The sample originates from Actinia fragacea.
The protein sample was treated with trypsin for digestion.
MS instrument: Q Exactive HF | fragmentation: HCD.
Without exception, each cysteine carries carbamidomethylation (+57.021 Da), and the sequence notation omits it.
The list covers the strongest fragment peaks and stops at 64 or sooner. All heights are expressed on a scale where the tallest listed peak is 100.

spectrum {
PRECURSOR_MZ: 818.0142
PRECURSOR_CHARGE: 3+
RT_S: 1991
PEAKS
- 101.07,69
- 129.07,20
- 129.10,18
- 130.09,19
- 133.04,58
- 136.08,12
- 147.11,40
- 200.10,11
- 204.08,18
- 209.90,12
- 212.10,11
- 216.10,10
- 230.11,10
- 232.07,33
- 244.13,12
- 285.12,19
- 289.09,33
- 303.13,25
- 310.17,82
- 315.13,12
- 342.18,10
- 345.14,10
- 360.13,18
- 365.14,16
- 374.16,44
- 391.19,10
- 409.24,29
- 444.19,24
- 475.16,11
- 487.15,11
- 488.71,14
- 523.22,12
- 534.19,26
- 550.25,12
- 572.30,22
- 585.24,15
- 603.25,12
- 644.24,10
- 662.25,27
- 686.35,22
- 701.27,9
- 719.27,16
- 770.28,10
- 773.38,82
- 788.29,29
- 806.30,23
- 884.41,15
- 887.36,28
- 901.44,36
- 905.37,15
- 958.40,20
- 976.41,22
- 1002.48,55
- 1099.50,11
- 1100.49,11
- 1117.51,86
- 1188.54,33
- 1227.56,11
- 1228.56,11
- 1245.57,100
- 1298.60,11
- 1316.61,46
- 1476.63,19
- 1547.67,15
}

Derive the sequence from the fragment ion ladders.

The neutral mass of the precursor (m/z 818.0142, 3+) is 2451.021 Da.

y ladder, read from the C-terminal end, beginning with water plus a proton (19.018):
y1 147.11: +128.09 = K
y2 310.17: +163.06 = Y
y3 409.24: +99.07 = V
y4 572.30: +163.06 = Y
y5 686.35: +114.05 = N
y6 773.38: +87.03 = S
y7 901.44: +128.06 = Q
y8 1002.48: +101.04 = T
y9 1117.51: +115.03 = D
y10 1188.54: +71.03 = A
y11 1245.57: +57.03 = G
y12 1316.61: +71.04 = A
y13 1476.63: +160.02 = C(+57.02)
y14 1547.67: +71.04 = A
What remains between the final y ion and the whole peptide (MH+)? 904.36 = an open gap

For the b series, read from the N-terminus and start from a proton (1.007):
b? 303.13: +302.12 = an open gap
b? 374.16: +71.03 = A
b? 534.19: +160.03 = C(+57.02)
b? 662.25: +128.06 = possibly Q, or A + G
b? 719.27: +57.02 = G
b? 806.30: +87.03 = S
b? 905.37: +99.07 = V
b? 976.41: +71.04 = A

Result: <302.12>AC<128.06>GSVACAGADTQSNYVYK, incomplete where a mass is shown.

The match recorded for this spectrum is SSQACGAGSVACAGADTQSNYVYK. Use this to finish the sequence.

SSQ accounts for the 302.12 gap (calc. 302.123).
GA accounts for the 128.06 gap (calc. 128.059).
Whole peptide: calculated 2451.043 Da, measured 2451.021.

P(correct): 0.90
Interpreted peaks: y11+ 1245.57; y9+ 1117.51; y6+ 773.38; y2+ 310.17; imm. Q 101.07; imm. C(cam) 133.04; y8+ 1002.48; y12+ 1316.61; b4+ 374.16; y1+ 147.11; y7+ 901.44; y10+ 1188.54; int AC 232.07; int ACG 289.09; b9-H2O+ 788.29; y3+ 409.24; b10-H2O+ 887.36; b7+ 662.25; b5+ 534.19; b3+ 303.13; b9+ 806.30; y4+ 572.30; b11+ 976.41; y5+ 686.35; int GA 129.07; b11-H2O+ 958.40; y13+ 1476.63; b3-H2O+ 285.12; y1-NH3+ 130.09; int QAC 360.13; y1-H2O+ 129.10; int AC-CO 204.08; b8+ 719.27; int SNY 365.14; b10+ 905.37; y14+ 1547.67; y7-NH3+ 884.41; imm. Y 136.08; int GSV 244.13; int AGAD 315.13; y9-H2O++ 550.25; int QA 200.10; y11-H2O+ M+1 1228.56; y11-H2O+ 1227.56; y9-H2O+ M+1 1100.49; y12-H2O+ 1298.60; int TQ-H2O 212.10; y9-H2O+ 1099.50; int TQ 230.11; b7-H2O+ 644.24; int DTQ 345.14; int SQ 216.10; b8-H2O+ 701.27